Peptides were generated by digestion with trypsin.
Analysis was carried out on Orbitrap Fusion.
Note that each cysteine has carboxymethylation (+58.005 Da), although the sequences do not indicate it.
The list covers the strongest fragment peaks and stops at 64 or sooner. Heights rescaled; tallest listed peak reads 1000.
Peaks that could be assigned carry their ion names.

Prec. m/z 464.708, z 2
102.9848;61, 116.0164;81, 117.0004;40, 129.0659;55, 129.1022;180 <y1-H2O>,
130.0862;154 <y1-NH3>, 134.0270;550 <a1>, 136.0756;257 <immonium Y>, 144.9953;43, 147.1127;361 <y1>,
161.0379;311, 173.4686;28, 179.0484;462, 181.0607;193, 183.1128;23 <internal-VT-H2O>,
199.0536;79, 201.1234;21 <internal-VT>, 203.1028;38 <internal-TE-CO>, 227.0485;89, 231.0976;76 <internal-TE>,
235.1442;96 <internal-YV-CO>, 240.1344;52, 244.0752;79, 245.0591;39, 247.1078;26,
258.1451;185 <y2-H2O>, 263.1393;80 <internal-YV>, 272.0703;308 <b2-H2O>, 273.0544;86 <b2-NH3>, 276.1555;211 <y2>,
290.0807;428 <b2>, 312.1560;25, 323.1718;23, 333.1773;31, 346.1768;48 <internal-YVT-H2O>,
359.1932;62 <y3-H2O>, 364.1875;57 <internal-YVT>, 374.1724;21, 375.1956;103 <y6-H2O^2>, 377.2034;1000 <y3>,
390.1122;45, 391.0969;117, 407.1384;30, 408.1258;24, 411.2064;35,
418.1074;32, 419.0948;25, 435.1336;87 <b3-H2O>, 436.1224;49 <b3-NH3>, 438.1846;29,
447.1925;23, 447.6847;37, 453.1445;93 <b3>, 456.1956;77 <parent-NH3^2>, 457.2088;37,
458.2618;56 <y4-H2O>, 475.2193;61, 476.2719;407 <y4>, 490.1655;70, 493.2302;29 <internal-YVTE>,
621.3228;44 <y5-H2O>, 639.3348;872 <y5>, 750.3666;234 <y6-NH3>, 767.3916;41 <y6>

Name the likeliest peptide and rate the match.
CQYVTEK (almost certain)

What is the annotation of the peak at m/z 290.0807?
mz=290.0807; ion=b2; description=the first 2 residues (CQ), charge 1+

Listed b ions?
b2 and b3.

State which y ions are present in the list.
y1, y2, y3, y4, y5 and y6.

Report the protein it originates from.
Fructose-bisphosphate aldolase (ALDOA, A0A8D1HN75), residues 374 to 380; number of other genes with the same peptide: 9.